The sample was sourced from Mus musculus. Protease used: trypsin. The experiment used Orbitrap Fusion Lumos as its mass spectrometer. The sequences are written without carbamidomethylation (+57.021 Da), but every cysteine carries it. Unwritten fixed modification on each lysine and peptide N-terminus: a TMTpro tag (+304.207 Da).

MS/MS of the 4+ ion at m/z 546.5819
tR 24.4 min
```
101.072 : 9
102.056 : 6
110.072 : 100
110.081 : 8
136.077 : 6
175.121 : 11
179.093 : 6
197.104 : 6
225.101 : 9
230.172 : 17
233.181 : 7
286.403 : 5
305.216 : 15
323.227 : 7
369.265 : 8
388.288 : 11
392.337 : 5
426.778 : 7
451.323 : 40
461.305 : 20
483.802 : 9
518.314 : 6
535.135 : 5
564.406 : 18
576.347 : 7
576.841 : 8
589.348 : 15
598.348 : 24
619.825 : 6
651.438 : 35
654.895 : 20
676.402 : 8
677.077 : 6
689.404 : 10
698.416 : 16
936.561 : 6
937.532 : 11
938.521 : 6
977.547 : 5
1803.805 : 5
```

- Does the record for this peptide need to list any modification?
  Negative.

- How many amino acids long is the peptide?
  Number of residues: 11.

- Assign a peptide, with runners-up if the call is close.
  KDNQTLSHSLK
Reliability: very strong

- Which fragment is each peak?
  101.072 -> imm Q | 110.072 -> imm H | 197.104 -> internal SH-CO | 225.101 -> internal SH | 305.216 -> cleaved tag | 369.265 -> b1^2 | 426.778 -> b2^2 | 451.323 -> y1 | 483.802 -> b3^2 | 564.406 -> y2 | 589.348 -> b5-H2O^2 | 598.348 -> b5^2 | 651.438 -> y3 | 654.895 -> b6^2 | 689.404 -> b7-H2O^2 | 698.416 -> b7^2